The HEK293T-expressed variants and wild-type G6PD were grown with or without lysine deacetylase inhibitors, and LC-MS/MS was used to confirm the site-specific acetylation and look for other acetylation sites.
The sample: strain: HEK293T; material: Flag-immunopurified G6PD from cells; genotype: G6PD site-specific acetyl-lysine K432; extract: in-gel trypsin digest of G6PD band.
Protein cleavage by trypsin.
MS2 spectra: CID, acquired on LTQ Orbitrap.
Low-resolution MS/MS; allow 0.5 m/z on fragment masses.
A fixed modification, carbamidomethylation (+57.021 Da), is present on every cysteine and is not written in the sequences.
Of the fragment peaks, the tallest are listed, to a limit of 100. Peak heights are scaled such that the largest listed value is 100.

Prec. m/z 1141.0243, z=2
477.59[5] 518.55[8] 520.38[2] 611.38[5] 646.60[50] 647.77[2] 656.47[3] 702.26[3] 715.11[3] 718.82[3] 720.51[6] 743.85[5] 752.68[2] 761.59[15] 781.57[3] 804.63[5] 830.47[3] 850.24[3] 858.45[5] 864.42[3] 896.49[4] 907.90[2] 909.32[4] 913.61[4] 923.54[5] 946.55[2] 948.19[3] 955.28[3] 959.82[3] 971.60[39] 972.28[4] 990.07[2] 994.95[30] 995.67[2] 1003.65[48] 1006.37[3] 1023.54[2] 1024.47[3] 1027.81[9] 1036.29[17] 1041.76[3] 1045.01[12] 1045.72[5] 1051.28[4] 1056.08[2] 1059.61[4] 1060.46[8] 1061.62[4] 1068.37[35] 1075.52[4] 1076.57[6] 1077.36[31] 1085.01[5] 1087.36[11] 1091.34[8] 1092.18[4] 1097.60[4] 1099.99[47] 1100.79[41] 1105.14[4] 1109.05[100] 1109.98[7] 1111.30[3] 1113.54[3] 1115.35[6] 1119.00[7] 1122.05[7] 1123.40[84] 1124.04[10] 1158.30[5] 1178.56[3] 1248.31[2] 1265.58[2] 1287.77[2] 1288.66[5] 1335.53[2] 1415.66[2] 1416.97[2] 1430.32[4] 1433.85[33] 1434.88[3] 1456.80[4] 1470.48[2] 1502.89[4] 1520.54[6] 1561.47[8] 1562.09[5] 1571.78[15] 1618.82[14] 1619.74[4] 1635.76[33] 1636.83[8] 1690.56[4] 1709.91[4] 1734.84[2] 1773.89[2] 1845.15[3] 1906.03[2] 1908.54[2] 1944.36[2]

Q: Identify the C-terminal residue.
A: Lysine, K.

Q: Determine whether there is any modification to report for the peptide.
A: Yes. On the peptide: oxidation on M5.

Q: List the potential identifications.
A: {"CLVAM[Oxidation]EKPASTNSDDVRDEK": 0.99}

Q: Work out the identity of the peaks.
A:
- y5+, 646.60
- y5+ isotope, 647.77
- b6-H2O+, 702.26
- b6+, 720.51
- y6+, 761.59
- b7-H2O+, 830.47
- y7-H2O+, 858.45
- b18++, 1003.65
- y9-H2O+, 1059.61
- y9-NH3+, 1060.46
- y9-NH3+ isotope, 1061.62
- b19++, 1068.37
- y9+, 1077.36
- y10+, 1178.56
- y11+, 1265.58
- y13-H2O+, 1415.66
- y13+, 1433.85
- y13+ isotope, 1434.88
- b14-H2O+, 1502.89
- b15-NH3+, 1618.82
- b15-NH3+ isotope, 1619.74
- b15+, 1635.76
- b15+ isotope, 1636.83
- b16+, 1734.84

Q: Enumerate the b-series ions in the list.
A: b6, b15, b16, b18 and b19.